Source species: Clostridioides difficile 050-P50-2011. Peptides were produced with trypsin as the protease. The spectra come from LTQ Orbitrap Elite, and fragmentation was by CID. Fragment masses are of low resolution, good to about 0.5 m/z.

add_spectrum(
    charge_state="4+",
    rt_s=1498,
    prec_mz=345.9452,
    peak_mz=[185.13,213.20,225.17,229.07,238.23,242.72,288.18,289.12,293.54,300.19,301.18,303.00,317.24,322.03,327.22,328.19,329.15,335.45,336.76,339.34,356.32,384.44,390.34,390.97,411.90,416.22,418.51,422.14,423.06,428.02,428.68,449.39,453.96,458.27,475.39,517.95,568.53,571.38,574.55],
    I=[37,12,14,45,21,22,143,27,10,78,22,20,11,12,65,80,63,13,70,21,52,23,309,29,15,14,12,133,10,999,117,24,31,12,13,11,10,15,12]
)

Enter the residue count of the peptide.
Its length is 12 residues.

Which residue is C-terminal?
K = lysine.

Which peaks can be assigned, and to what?
428.02 y(11)^3+, 390.34 y(10)^3+, 422.14 y(11)-18^3+, 356.32 y(6)^2+, 453.96 b(8)^2+, 449.39 y(8)^2+, 242.72 b(4)^2+

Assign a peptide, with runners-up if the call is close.
  VLRDGEVHQISK - confident, 99%